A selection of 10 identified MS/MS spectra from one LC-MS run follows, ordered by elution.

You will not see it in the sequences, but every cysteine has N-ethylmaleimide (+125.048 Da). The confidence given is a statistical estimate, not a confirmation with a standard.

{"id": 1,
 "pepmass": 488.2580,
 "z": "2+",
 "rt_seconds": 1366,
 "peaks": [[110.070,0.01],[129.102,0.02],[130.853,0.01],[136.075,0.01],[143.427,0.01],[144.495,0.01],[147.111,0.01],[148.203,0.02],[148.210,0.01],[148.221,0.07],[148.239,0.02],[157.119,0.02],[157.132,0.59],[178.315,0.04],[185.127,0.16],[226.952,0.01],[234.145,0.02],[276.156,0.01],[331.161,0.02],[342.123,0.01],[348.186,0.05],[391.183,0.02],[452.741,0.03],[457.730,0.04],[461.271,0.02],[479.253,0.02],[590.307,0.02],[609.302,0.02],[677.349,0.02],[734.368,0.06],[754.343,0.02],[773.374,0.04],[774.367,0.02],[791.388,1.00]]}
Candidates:
1. AIGGSELNSK	almost certain, 99%
Calculated mass: 974.5033 Da; Neutral mass: 974.501 Da
Annotated peaks: 129.102 is y_1-H2O, 147.111 is y_1, 157.132 is a_2, 185.127 is b_2, 234.145 is y_2, 331.161 is y_3-NH3, 348.186 is y_3, 452.741 is y_9++, 461.271 is y_4, 479.253 is precursor-H2O++, 590.307 is y_5, 677.349 is y_6, 734.368 is y_7, 773.374 is y_8-H2O, 774.367 is y_8-NH3, 791.388 is y_8

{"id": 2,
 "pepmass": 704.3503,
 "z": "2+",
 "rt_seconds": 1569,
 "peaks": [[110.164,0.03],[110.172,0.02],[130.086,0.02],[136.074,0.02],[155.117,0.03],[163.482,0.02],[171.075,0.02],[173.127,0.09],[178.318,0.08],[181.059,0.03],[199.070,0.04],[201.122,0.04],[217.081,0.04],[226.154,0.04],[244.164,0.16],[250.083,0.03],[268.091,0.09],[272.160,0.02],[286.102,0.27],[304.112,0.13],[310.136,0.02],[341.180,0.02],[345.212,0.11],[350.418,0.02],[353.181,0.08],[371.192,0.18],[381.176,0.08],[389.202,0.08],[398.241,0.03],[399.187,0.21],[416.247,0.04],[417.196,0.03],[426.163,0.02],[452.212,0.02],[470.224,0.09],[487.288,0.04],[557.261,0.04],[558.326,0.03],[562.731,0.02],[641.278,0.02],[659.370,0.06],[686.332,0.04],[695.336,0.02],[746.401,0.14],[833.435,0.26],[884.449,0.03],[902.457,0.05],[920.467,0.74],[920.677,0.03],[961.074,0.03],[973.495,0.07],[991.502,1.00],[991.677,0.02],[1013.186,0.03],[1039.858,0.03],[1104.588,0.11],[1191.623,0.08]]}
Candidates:
1. ESSIASSSTAAATPK	almost certain, 99%
Calculated mass: 1406.6889 Da; Neutral mass: 1406.686 Da
Annotated peaks: 130.086 is y_1-NH3, 173.127 is internal-SI-CO, 199.070 is b_2-H2O, 201.122 is internal-SI, 217.081 is b_2, 226.154 is y_2-H2O, 244.164 is y_2, 272.160 is internal-SIA, 286.102 is b_3-H2O, 304.112 is b_3, 341.180 is internal-AATP, 345.212 is y_3, 389.202 is a_4, 398.241 is y_4-H2O, 399.187 is b_4-H2O, 416.247 is y_4, 417.196 is b_4, 470.224 is b_5-H2O, 487.288 is y_5, 557.261 is b_6-H2O, 558.326 is y_6, 659.370 is y_7, 695.336 is precursor-H2O++, 746.401 is y_8, 833.435 is y_9, 902.457 is y_10-H2O, 920.467 is y_10, 973.495 is y_11-H2O, 991.502 is y_11, 1104.588 is y_12, 1191.623 is y_13

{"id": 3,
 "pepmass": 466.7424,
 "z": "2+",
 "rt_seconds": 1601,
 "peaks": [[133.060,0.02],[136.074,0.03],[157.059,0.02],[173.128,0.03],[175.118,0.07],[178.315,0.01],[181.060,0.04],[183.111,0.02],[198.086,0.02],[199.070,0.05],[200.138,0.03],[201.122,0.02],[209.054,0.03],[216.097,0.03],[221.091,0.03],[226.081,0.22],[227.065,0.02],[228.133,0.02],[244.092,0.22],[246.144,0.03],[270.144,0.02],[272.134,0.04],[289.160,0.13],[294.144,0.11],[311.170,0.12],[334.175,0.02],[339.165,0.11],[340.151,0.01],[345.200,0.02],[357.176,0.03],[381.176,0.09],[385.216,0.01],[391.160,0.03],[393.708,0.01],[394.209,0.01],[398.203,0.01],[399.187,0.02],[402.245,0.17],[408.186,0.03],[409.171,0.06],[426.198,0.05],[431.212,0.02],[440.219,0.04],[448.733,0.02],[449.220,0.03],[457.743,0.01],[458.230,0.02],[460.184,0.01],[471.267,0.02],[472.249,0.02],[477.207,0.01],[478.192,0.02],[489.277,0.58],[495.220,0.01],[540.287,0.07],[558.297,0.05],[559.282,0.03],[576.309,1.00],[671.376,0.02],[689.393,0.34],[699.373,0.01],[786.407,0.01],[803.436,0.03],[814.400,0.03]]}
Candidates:
1. ENLSSLNR	almost certain, 99%
Calculated mass: 931.4723 Da; Neutral mass: 931.470 Da
Annotated peaks: 173.128 is internal-LS-CO, 175.118 is y_1, 183.111 is internal-LS-H2O, 200.138 is internal-NL-CO, 201.122 is internal-LS, 216.097 is a_2, 226.081 is b_2-H2O, 227.065 is b_2-NH3, 228.133 is internal-NL, 244.092 is b_2, 272.134 is y_2-NH3, 289.160 is y_2, 339.165 is b_3-H2O, 340.151 is b_3-NH3, 345.200 is y_6++, 357.176 is b_3, 385.216 is y_3-NH3, 393.708 is y_7-NH3++, 402.245 is y_3, 426.198 is b_4-H2O, 458.230 is precursor-NH3++, 471.267 is y_4-H2O, 472.249 is y_4-NH3, 489.277 is y_4, 558.297 is y_5-H2O, 559.282 is y_5-NH3, 576.309 is y_5, 671.376 is y_6-H2O, 689.393 is y_6, 786.407 is y_7-NH3, 803.436 is y_7

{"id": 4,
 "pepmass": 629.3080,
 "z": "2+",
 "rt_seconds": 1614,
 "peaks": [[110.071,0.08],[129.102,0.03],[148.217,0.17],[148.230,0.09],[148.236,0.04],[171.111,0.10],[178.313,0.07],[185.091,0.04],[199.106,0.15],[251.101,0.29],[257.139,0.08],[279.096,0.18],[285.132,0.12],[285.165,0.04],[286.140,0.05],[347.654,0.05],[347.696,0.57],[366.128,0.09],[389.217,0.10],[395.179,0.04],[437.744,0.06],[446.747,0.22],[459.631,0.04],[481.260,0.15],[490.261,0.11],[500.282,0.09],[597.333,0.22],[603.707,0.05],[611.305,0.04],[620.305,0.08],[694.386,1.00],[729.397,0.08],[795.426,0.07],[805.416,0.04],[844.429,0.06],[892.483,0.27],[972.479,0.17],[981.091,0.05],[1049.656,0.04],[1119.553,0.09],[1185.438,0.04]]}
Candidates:
1. DYSPTPPPAQGK	almost certain, 99%
Calculated mass: 1256.6037 Da; Neutral mass: 1256.601 Da
Annotated peaks: 129.102 is y_1-H2O, 171.111 is internal-PT-CO, 185.091 is internal-SP, 199.106 is internal-PT, 251.101 is a_2, 279.096 is b_2, 286.140 is internal-SPT, 347.696 is y_7++, 366.128 is b_3, 389.217 is y_8-H2O++, 437.744 is y_9-H2O++, 446.747 is y_9++, 481.260 is y_10-H2O++, 490.261 is y_10++, 500.282 is y_5, 597.333 is y_6, 620.305 is precursor-H2O++, 694.386 is y_7, 795.426 is y_8, 892.483 is y_9

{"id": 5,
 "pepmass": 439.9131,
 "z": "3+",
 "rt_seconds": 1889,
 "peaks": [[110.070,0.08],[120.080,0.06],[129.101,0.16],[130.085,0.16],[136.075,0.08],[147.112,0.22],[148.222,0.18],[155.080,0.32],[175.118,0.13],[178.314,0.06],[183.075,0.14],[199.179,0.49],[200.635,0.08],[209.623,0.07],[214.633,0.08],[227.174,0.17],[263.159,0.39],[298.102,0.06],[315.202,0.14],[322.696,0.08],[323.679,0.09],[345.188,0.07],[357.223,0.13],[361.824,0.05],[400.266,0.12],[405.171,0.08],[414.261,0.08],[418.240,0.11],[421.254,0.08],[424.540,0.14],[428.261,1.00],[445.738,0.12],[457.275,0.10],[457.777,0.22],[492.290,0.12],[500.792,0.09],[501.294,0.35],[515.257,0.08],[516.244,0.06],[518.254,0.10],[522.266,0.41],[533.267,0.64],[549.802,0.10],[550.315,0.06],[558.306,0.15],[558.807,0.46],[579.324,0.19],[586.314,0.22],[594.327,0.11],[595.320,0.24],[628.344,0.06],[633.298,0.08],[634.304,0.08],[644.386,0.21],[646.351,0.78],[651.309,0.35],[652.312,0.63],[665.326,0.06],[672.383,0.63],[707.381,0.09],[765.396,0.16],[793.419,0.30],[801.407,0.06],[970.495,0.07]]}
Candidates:
1. TRVAPFIDRDK	almost certain, 99%
Calculated mass: 1316.7201 Da; Neutral mass: 1316.717 Da
Annotated peaks: 120.080 is immonium F, 129.101 is y_1-H2O, 130.085 is y_1-NH3, 147.112 is y_1, 209.623 is y_3++, 214.633 is b_4++, 263.159 is b_5++, 323.679 is y_5++, 357.223 is b_3, 400.266 is a_4, 418.240 is y_3, 428.261 is b_4, 445.738 is y_7++, 515.257 is y_4-H2O, 516.244 is y_4-NH3, 533.267 is y_4, 586.314 is b_10++, 628.344 is y_5-H2O, 644.386 is a_6, 646.351 is y_5, 672.383 is b_6, 793.419 is y_6

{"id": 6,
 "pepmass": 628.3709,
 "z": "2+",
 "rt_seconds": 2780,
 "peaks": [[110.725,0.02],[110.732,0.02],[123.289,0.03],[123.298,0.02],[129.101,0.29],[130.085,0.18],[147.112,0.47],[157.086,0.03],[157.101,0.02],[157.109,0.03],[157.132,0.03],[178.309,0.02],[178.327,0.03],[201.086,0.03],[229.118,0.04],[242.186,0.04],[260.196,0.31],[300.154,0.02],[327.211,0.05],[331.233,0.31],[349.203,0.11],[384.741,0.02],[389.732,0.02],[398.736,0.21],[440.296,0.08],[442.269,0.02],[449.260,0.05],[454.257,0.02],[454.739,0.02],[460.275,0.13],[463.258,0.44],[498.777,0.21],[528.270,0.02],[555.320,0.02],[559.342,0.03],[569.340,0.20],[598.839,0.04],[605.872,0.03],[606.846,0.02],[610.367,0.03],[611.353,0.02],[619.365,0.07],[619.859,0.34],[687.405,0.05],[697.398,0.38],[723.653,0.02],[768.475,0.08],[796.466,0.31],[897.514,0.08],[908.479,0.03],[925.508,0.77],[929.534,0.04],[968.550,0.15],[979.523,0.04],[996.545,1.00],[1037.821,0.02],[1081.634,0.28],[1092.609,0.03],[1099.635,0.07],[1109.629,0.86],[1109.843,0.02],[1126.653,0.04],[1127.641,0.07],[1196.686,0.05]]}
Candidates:
1. RAVLEQVEALK	almost certain, 99%
Calculated mass: 1254.7296 Da; Neutral mass: 1254.727 Da
Annotated peaks: 129.101 is y_1-H2O, 130.085 is y_1-NH3, 147.112 is y_1, 201.086 is internal-EA, 229.118 is internal-VE, 242.186 is y_2-H2O, 260.196 is y_2, 300.154 is internal-VEA, 327.211 is b_3, 331.233 is y_3, 349.203 is b_6++, 389.732 is b_7-H2O++, 398.736 is b_7++, 440.296 is b_4, 442.269 is y_4-H2O, 454.257 is b_8-H2O++, 460.275 is y_4, 463.258 is b_8++, 498.777 is b_9++, 555.320 is b_10++, 559.342 is y_5, 569.340 is b_5, 619.365 is precursor-H2O++, 619.859 is precursor-NH3++, 687.405 is y_6, 697.398 is b_6, 768.475 is a_7, 796.466 is b_7, 897.514 is a_8, 908.479 is b_8-NH3, 925.508 is b_8, 929.534 is y_8, 968.550 is a_9, 979.523 is b_9-NH3, 996.545 is b_9, 1081.634 is a_10, 1092.609 is b_10-NH3, 1099.635 is y_10, 1109.629 is b_10

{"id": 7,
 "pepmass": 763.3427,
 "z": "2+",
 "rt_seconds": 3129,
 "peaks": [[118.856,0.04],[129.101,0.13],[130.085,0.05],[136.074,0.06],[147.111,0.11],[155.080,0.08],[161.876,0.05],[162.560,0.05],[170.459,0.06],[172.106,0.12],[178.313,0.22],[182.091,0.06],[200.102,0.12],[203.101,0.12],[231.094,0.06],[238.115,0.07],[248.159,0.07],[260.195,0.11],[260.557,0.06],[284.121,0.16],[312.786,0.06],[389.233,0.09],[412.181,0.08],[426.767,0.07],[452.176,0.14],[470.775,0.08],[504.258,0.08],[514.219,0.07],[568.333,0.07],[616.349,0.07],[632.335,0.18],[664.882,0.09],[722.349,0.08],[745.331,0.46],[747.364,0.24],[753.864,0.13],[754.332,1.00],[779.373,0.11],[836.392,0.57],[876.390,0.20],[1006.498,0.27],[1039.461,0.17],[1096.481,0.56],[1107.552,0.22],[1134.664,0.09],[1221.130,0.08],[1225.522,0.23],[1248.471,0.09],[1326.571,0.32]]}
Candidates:
1. QATEGYEDGWELK	almost certain, 99%
Calculated mass: 1524.6733 Da; Neutral mass: 1524.671 Da
Annotated peaks: 129.101 is y_1-H2O, 130.085 is y_1-NH3, 136.074 is immonium Y, 147.111 is y_1, 172.106 is a_2, 182.091 is b_2-H2O, 200.102 is b_2, 203.101 is internal-TE-CO, 231.094 is internal-TE, 260.195 is y_2, 284.121 is b_3-NH3, 389.233 is y_3, 412.181 is b_4-H2O, 632.335 is y_5, 747.364 is y_6, 754.332 is precursor-H2O++, 876.390 is y_7, 1039.461 is y_8, 1096.481 is y_9, 1225.522 is y_10, 1248.471 is b_11-H2O, 1326.571 is y_11

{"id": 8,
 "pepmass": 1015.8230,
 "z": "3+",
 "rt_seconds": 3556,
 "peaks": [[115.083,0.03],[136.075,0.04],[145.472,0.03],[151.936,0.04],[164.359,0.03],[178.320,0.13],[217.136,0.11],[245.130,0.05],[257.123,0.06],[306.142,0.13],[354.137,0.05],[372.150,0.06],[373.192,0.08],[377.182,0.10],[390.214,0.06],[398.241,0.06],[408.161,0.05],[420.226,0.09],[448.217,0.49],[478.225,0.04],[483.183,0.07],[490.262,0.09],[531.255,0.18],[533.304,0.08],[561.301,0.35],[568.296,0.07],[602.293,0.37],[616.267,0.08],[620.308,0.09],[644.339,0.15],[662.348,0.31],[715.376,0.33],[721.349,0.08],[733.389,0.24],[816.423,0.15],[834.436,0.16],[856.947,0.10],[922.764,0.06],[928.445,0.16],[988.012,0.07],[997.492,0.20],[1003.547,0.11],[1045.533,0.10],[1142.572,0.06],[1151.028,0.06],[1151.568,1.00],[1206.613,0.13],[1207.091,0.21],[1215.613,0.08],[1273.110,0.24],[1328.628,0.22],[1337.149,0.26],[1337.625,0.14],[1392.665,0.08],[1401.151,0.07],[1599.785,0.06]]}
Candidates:
1. MLQQDQPDDYVLATGETHPVREFVEK	highly likely, 90%
Calculated mass: 3044.4550 Da; Neutral mass: 3044.447 Da
Annotated peaks: 136.075 is immonium Y, 217.136 is a_2, 245.130 is b_2, 372.150 is internal-QQD, 373.192 is b_3, 616.267 is b_5, 856.947 is y_15++, 988.012 is y_17++, 1003.547 is y_8, 1045.533 is y_18++, 1142.572 is y_20-H2O++, 1151.568 is y_20++, 1206.613 is y_21-H2O++, 1207.091 is y_21-NH3++, 1215.613 is y_21++, 1273.110 is y_22++, 1328.628 is y_23-NH3++, 1337.149 is y_23++, 1392.665 is y_24-NH3++, 1401.151 is y_24++, 1599.785 is y_14

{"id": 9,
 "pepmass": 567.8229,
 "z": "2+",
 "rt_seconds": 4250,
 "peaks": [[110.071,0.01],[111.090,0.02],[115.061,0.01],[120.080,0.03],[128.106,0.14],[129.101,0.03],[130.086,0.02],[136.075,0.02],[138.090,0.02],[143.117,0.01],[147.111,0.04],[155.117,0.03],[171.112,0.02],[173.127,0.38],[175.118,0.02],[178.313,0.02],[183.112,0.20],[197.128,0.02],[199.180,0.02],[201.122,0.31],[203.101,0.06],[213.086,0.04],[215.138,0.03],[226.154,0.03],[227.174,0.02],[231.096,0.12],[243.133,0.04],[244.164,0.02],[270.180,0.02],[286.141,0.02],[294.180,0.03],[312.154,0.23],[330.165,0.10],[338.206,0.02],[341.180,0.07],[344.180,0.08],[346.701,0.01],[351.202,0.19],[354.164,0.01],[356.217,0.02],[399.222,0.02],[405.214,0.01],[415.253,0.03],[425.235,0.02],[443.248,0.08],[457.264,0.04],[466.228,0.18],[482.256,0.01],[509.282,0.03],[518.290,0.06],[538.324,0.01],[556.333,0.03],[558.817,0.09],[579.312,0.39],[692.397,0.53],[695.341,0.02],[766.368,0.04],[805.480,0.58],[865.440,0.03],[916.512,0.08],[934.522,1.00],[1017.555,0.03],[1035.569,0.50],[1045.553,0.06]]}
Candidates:
1. VTELILDGFK	almost certain, 99%
Calculated mass: 1133.6332 Da; Neutral mass: 1133.631 Da
Annotated peaks: 120.080 is immonium F, 129.101 is y_1-H2O, 130.086 is y_1-NH3, 147.111 is y_1, 173.127 is a_2, 183.112 is b_2-H2O, 199.180 is internal-LI-CO, 201.122 is b_2, 203.101 is internal-TE-CO, 213.086 is internal-TE-H2O, 215.138 is internal-EL-CO, 227.174 is internal-LI, 231.096 is internal-TE, 243.133 is internal-EL, 286.141 is internal-LDG, 294.180 is y_2, 312.154 is b_3-H2O, 330.165 is b_3, 338.206 is internal-ELI-H2O, 344.180 is internal-TEL, 346.701 is y_6++, 351.202 is y_3, 356.217 is internal-ELI, 399.222 is internal-ILDG, 415.253 is a_4, 425.235 is b_4-H2O, 443.248 is b_4, 457.264 is internal-TELI, 466.228 is y_4, 509.282 is y_9-H2O++, 518.290 is y_9++, 538.324 is b_5-H2O, 556.333 is b_5, 558.817 is precursor-H2O++, 579.312 is y_5, 692.397 is y_6, 805.480 is y_7, 916.512 is y_8-H2O, 934.522 is y_8, 1017.555 is y_9-H2O, 1035.569 is y_9

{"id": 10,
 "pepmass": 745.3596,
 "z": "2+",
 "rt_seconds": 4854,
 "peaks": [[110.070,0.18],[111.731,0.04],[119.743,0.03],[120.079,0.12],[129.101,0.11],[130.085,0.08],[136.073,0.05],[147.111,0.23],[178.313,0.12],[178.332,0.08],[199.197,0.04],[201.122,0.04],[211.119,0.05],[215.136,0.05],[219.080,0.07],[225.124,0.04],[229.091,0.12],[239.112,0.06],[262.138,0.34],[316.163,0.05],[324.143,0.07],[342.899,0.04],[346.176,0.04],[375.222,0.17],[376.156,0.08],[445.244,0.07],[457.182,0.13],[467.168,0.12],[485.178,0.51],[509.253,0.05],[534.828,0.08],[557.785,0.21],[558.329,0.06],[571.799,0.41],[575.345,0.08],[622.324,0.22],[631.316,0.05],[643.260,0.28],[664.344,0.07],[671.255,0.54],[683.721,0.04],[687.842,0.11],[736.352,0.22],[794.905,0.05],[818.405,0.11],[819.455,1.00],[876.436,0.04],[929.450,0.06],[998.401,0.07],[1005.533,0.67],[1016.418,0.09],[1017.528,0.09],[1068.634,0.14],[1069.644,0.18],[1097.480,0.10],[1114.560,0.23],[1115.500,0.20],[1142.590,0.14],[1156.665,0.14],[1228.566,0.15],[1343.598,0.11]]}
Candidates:
1. DMTHWPFTVIDK	almost certain, 99%
Calculated mass: 1488.7071 Da; Neutral mass: 1488.705 Da
Annotated peaks: 110.070 is immonium H, 120.079 is immonium F, 129.101 is y_1-H2O, 130.085 is y_1-NH3, 147.111 is y_1, 201.122 is internal-TV, 211.119 is internal-TH-CO, 219.080 is a_2, 239.112 is internal-TH, 262.138 is y_2, 324.143 is internal-HW, 346.176 is internal-PFT, 375.222 is y_3, 445.244 is internal-PFTV, 457.182 is a_4, 467.168 is b_4-H2O, 485.178 is b_4, 571.799 is y_9++, 622.324 is y_10++, 643.260 is a_5, 671.255 is b_5, 687.842 is y_11++, 736.352 is precursor-H2O++, 819.455 is y_7, 1005.533 is y_8, 1016.418 is b_8, 1097.480 is b_9-H2O, 1142.590 is y_9, 1228.566 is b_10, 1343.598 is b_11

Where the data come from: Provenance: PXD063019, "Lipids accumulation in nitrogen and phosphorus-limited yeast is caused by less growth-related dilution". Species in the dataset: Yarrowia lipolytica and Rhodotorula toruloides. Sample conditions: strain: IFO0880; material: cells; method: label-free data-dependent acquisition, Orbitrap Fusion Lumos. Digestion of the proteins employed trypsin. Acquired with HCD fragmentation.